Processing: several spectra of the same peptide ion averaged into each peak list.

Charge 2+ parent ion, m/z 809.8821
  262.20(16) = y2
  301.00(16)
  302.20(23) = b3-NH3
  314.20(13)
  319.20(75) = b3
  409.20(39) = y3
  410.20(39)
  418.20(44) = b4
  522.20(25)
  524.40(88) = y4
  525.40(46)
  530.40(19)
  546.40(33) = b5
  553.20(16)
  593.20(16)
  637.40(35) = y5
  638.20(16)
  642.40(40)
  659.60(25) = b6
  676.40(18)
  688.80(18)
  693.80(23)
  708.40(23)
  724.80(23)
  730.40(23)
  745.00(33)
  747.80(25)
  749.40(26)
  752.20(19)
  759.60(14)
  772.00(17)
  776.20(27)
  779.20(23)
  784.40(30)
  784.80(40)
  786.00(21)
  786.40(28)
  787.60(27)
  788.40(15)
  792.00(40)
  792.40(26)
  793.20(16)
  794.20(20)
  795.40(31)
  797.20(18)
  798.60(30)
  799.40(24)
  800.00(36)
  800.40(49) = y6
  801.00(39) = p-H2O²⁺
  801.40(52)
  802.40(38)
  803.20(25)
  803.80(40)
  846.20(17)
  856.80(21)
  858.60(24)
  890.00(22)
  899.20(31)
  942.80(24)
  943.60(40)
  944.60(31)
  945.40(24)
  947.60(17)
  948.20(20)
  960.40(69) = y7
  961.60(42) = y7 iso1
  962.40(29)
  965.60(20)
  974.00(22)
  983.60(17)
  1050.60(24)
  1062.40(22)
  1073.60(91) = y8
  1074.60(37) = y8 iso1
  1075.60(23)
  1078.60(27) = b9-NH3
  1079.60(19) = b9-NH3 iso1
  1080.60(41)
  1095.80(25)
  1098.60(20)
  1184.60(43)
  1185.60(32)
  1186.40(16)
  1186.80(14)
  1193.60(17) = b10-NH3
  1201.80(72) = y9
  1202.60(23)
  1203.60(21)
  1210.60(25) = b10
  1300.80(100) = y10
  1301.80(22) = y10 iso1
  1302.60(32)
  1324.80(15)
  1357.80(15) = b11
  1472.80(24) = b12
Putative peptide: NGFVQLC[Carbamidomethyl]YLDFDK [high]
Modifications: carbamidomethylation on C7
Chemical formula: C74H107N17O22S

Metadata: The sample is from Danio rerio. For these spectra the fragmentation method was CID. MS2 resolution: low (0.5 m/z tolerance).